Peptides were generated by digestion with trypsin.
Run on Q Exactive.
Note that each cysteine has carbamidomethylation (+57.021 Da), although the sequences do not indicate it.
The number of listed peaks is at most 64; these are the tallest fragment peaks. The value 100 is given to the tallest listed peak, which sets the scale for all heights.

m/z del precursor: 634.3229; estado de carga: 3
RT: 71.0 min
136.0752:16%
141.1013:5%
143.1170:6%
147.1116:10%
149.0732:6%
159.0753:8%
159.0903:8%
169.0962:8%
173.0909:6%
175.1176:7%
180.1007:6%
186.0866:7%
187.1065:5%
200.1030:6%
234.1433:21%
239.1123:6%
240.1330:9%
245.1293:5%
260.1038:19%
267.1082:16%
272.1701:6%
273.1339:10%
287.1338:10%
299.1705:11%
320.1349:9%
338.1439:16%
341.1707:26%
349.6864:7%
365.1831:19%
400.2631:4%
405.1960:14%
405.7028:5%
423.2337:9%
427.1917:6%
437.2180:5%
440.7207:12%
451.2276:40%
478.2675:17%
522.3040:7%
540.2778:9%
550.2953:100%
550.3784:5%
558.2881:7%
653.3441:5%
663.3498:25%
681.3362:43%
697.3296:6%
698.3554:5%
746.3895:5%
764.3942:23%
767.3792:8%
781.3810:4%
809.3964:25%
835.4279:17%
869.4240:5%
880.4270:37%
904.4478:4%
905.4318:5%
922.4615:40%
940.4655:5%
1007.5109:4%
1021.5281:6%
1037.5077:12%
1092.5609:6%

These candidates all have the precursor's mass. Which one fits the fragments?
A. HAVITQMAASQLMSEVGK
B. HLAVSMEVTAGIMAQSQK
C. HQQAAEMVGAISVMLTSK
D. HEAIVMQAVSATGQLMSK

Best fit: D
Counting the matched b and y ions gives 2 for A, 1 for B, 2 for C and 20 for D.

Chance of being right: 99%
Interpreted peaks: y1+ at 147.1116 | int SA at 159.0753 | int VS-H2O at 169.0962 | int AT at 173.0909 | int GQ at 186.0866 | int VS at 187.1065 | int QA at 200.1030 | y2+ at 234.1433 | a2+ at 239.1123 | int LM at 245.1293 | int MQ at 260.1038 | b2+ at 267.1082 | int TGQ at 287.1338 | int QAV at 299.1705 | b3-H2O+ at 320.1349 | b3+ at 338.1439 | b6++ at 341.1707 | y3+ at 365.1831 | b7++ at 405.1960 | a4+ at 423.2337 | b8++ at 440.7207 | b4+ at 451.2276 | y4+ at 478.2675 | a5+ at 522.3040 | b5+ at 550.2953 | a6+ at 653.3441 | y6+ at 663.3498 | b6+ at 681.3362 | y7-H2O+ at 746.3895 | y7+ at 764.3942 | b7+ at 809.3964 | y8+ at 835.4279 | b17-NH3++ at 869.4240 | b8+ at 880.4270 | y9-H2O+ at 904.4478 | y9-NH3+ at 905.4318 | y9+ at 922.4615 | y10+ at 1021.5281 | y11+ at 1092.5609